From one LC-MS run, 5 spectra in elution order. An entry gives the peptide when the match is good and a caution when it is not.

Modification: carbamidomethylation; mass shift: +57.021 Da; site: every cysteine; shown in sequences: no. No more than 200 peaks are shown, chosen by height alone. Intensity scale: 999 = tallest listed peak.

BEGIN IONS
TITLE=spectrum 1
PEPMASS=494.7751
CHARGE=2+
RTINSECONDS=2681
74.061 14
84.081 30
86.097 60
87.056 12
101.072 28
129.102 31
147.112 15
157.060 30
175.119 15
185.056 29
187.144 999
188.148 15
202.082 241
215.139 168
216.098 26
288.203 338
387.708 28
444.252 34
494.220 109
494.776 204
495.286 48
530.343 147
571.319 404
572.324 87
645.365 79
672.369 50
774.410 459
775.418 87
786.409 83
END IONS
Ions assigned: 147.112 = y(1); 530.343 = y(4); 645.365 = y(5); 774.410 = y(6); 387.708 = y(6)^2; 444.252 = y(7)^2; 215.139 = b(2); 129.102 = y(1)-H2O; 74.061 = a(1); 187.144 = a(2); 494.776 = prec^2; 84.081 = imm(K-NH3); 86.097 = imm(L/I); 87.056 = imm(N); 188.148 = a(2)+i; 775.418 = y(6)+i
Best match: TIEDLRNK (confidence 0.90)

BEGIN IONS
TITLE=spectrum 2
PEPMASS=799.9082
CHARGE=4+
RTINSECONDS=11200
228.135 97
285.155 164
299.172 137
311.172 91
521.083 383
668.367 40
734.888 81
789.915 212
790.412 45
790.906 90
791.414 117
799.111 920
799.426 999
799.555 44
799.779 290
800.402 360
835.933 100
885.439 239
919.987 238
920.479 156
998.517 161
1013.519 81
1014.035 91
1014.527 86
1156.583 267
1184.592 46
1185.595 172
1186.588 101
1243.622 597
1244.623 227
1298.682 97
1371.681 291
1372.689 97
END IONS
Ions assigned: nothing assigned
Best match: unassigned

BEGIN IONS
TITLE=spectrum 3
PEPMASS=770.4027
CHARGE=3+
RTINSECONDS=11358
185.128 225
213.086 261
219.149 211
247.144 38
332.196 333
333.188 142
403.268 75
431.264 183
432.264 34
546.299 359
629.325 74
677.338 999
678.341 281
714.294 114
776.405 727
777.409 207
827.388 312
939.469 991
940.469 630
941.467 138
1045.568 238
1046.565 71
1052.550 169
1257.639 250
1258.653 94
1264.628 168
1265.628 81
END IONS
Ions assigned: 333.188 = y(3); 546.299 = y(5); 677.338 = y(6); 776.405 = y(7); 939.469 = y(8); 1052.550 = y(9); 1264.628 = y(11); 185.128 = b(2); 332.196 = b(3); 431.264 = b(4); 1045.568 = b(10); 1257.639 = b(12); 629.325 = b(12)^2; 403.268 = a(4); 213.086 = PD internal; 219.149 = FV-CO internal; 247.144 = FV internal; 432.264 = b(4)+i; 678.341 = y(6)+i; 777.409 = y(7)+i; 940.469 = y(8)+i; 941.467 = y(8)+2i; 1046.565 = b(10)+i; 1258.653 = b(12)+i; 1265.628 = y(11)+i
Best match: LAFVLSKDGNPDIYVMNVASR (confidence 0.90)

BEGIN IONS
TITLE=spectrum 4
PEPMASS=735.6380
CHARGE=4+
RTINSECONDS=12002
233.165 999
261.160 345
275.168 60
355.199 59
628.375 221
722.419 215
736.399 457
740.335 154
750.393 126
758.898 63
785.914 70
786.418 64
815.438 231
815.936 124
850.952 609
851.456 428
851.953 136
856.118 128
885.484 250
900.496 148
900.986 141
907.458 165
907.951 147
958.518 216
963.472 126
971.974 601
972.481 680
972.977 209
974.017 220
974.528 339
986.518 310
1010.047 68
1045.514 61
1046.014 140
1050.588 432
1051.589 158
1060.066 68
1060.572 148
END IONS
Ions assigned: 628.375 = y(5); 1050.588 = y(9); 758.898 = y(13)^2; 815.438 = y(14)^2; 850.952 = y(15)^2; 900.496 = y(16)^2; 974.017 = y(17)^2; 1060.066 = y(19)^2; 750.393 = y(13)-NH3^2; 355.199 = KPE internal; 815.936 = y(14)^2+i; 851.456 = y(15)^2+i; 851.953 = y(15)^2+2i; 1051.589 = y(9)+i; 1060.572 = y(19)^2+i
Best match: VASTPAFM(ox)TAFVAINSQHPPLDKPEVR (confidence 0.60) / VASTPAFM(ox)TAFVALNSQHPPLDKPEVR (confidence 0.25)

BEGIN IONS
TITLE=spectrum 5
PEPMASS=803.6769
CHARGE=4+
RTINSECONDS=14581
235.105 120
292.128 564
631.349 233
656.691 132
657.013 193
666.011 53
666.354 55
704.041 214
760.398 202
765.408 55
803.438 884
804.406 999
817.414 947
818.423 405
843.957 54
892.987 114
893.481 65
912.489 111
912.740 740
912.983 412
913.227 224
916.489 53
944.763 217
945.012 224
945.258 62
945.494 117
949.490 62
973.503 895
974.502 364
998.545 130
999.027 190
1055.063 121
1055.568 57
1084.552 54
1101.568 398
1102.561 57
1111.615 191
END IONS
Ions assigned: nothing assigned
Best match: unknown

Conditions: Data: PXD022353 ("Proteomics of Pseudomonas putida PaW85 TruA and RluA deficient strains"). organism=Pseudomonas putida KT2440. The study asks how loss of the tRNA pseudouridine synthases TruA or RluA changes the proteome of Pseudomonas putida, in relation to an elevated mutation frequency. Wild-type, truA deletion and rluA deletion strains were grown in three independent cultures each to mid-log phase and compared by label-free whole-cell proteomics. Sample conditions: strain: PaW85 (KT2440 isogenic); material: whole cells; genotype: truA deletion; medium: M9 glucose + casamino acids; time: mid-log phase. The digestion used trypsin. Instrument | LTQ Orbitrap XL.